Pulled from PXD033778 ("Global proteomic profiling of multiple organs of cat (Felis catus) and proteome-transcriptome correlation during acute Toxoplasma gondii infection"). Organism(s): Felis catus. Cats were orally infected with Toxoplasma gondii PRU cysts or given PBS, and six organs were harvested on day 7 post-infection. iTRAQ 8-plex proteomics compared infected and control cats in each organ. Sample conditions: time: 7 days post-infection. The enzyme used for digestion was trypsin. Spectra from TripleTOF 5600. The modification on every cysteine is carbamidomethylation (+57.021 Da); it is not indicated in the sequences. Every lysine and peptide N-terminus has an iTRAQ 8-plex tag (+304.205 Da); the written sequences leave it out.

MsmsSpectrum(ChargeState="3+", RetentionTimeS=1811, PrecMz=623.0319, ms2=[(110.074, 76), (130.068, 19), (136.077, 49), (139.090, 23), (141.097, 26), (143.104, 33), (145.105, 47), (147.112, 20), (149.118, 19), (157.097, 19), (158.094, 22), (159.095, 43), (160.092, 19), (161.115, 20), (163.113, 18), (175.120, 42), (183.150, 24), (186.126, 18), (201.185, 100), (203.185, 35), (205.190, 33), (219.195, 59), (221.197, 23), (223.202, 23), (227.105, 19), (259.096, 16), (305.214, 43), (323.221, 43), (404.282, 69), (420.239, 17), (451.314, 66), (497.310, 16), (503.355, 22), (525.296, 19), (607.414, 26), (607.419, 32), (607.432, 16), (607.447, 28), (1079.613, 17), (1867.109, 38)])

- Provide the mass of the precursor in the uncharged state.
  1866.074 Da, from (m/z − 1.00728) × 3.

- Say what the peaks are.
  y1-NH3 at 158.094, y1 at 175.120, whole tag at 305.214, b1 at 404.282, b2 at 503.355, y2 at 607.419, y6 at 1079.613, prec at 1867.109

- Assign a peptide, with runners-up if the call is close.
  VVWVEEVDKR
Assignment confidence: 0.99
Other candidates: none close

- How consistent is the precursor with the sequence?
  Error in ppm: -4.6 (calculated m/z 623.0348).

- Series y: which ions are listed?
  y1, y2 and y6.

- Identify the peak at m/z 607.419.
  The ion observed at m/z 607.419 is y2. It represents the last 2 residues (KR), charge 1+.

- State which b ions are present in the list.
  b1 and b2.